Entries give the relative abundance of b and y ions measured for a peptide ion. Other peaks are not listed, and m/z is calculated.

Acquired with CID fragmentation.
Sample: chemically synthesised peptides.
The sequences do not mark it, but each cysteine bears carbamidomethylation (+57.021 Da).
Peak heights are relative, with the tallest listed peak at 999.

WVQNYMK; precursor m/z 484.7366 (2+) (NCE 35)
278.1533 20 y2
286.1550 230 b2
414.2136 50 b3
441.2166 20 y3
555.2595 100 y4
683.3181 999 y5
691.3198 30 b5
782.3865 110 y6
822.3604 30 b6

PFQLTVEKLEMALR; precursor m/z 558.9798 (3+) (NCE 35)
175.1190 10 y1
245.1284 130 b2
245.6440 30 y4++
288.2030 20 y2
359.2401 60 y3
366.7073 30 y6++
373.1870 180 b3
430.7548 80 y7++
472.2660 50 b8++
486.2711 80 b4
490.2806 190 y4
495.2761 60 y8++
528.8080 70 b9++
544.8102 100 y9++
587.3188 40 b5
593.3293 80 b10++
595.3341 310 y10++
619.3232 200 y5
651.8762 480 y11++
658.8496 20 b11++
686.3872 30 b6
694.3682 10 b12++
715.9054 999 y12++
732.4073 160 y6
789.4396 460 y13++
815.4298 60 b7
860.5023 30 y7
943.5247 30 b8
989.5448 20 y8
1088.6133 10 y9

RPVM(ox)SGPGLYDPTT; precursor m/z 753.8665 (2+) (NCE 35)
254.1611 20 b2
318.1660 310 y3
353.2296 20 b3
433.1929 150 y4
456.2420 30 b9++
500.2650 30 b4
537.7737 20 b10++
587.2970 30 b5
595.2872 70 b11++
596.2562 80 y5
644.3185 170 b6
694.3373 619 b13++
709.3403 30 y6
798.3927 50 b8
863.4146 70 y8
911.4767 280 b9
920.4360 30 y9
1007.4680 30 y10
1074.5400 519 b10
1154.5034 30 y11
1189.5670 999 b11
1253.5718 20 y12

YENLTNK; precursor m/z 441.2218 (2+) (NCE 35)
147.1128 20 y1
261.1557 40 y2
293.1132 519 b2
359.6901 20 y6++
362.2034 170 y3
407.1561 80 b3
475.2875 100 y4
520.2402 60 b4
589.3304 999 y5
621.2878 30 b5
718.3730 140 y6

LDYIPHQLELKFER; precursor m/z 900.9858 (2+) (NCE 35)
392.1816 130 b3
451.2299 40 y3
505.2657 20 b4
579.3250 40 y4
600.3302 100 y9++
648.8566 999 y10++
692.4090 90 y5
705.3986 60 y11++
739.3774 20 b6
786.9303 400 y12++
821.4516 70 y6
844.4437 20 y13++
867.4359 30 b7
934.5356 140 y7
980.5200 20 b8
1062.5942 170 y8
1109.5626 40 b9
1199.6531 60 y9
1222.6466 20 b10
1296.7059 769 y10
1350.7416 20 b11
1626.8527 20 b13

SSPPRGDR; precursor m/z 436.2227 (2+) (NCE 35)
175.1190 679 y1
272.1241 10 b3
300.6642 30 y5++
347.1674 80 y3
349.1906 959 y6++
369.1768 10 b4
392.7067 110 y7++
525.2780 50 b5
582.2994 60 b6
600.3212 60 y5
697.3740 999 y6

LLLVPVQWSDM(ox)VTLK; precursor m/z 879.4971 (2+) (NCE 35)
340.2595 120 b3
361.2445 10 y3
439.3279 120 b4
536.3807 10 b5
607.3484 20 y5
635.4490 20 b6
660.3369 300 y11++
709.8710 140 y12++
722.3753 40 y6
763.5076 30 b7
766.4131 60 y13++
809.4073 60 y7
822.9551 20 y14++
949.5870 20 b8
995.4866 80 y8
1036.6190 10 b9
1123.5452 50 y9
1151.6459 10 b10
1222.6136 20 y10
1319.6664 999 y11
1397.7498 20 b12
1418.7349 40 y12
1498.7974 20 b13
1531.8188 10 y13
1611.8815 20 b14

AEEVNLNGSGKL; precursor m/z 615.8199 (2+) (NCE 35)
201.0870 330 b2
260.1969 80 y2
288.1610 30 y6++
317.2183 140 y3
330.1296 529 b3
344.7030 10 y7++
401.7245 40 y8++
404.2504 150 y4
429.1980 410 b4
451.2587 30 y9++
461.2718 569 y5
515.7800 320 y10++
543.2409 200 b5
550.2725 769 b11++
575.3148 669 y6
580.3013 160 y11++
656.3250 490 b6
688.3988 280 y7
770.3679 300 b7
802.4418 999 y8
827.3893 90 b8
901.5101 400 y9
914.4214 120 b9
971.4429 110 b10
1030.5527 490 y10
1099.5378 110 b11